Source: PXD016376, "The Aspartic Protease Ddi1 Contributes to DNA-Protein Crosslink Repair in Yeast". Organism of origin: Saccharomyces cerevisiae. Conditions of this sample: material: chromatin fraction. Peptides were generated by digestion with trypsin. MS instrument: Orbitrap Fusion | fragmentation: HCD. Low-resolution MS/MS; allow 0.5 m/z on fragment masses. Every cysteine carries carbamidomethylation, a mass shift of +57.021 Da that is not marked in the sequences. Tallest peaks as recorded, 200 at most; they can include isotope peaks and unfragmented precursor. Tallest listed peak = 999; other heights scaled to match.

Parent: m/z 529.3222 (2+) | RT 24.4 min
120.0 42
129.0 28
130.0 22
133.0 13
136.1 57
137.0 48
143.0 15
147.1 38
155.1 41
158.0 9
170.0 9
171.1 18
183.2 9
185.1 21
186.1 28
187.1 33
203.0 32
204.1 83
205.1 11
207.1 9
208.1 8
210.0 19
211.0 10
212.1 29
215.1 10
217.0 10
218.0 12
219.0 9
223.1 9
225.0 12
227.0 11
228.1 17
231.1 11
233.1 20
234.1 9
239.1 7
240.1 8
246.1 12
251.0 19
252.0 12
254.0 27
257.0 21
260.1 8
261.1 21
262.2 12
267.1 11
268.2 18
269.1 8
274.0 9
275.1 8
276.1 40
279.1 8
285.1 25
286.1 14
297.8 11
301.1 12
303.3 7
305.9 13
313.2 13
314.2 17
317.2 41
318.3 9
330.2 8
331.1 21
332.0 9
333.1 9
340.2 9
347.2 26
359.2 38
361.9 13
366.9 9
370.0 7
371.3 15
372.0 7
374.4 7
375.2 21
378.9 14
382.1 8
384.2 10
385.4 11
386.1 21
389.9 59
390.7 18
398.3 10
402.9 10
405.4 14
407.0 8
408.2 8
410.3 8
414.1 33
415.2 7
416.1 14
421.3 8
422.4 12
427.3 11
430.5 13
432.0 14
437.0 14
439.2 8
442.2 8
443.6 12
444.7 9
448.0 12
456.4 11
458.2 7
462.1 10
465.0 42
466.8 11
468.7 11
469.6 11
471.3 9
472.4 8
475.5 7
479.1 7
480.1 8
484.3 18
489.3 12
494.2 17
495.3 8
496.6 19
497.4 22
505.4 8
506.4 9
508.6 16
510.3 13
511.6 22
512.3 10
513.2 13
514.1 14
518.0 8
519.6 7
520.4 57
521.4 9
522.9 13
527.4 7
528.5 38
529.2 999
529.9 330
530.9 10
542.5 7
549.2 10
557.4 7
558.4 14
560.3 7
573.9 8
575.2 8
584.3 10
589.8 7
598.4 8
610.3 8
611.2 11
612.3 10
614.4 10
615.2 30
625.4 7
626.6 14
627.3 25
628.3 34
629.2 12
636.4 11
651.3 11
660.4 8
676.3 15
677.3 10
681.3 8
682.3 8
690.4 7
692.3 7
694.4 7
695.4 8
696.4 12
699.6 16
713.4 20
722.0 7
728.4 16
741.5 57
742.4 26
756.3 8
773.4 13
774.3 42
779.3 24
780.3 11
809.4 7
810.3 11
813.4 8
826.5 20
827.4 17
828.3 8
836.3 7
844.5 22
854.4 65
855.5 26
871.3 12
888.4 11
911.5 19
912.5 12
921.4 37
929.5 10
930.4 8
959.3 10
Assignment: ERQTLILGK
Confidence: 99%
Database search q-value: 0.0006
Taxon: Saccharomyces cerevisiae
Precursor neutral mass: 1056.630 Da
Annotation:
129.0 → y1-H2O
147.1 → y1
186.1 → y2-H2O
204.1 → y2
286.1 → b2
317.2 → y3
386.1 → a3
414.1 → b3
415.2 → b3 13C
465.0 → y8^2
520.4 → parent-H2O^2
610.3 → b5-H2O
628.3 → b5
629.2 → b5 13C
741.5 → b6
742.4 → b6 13C
854.4 → b7
855.5 → b7 13C
911.5 → b8
912.5 → b8 13C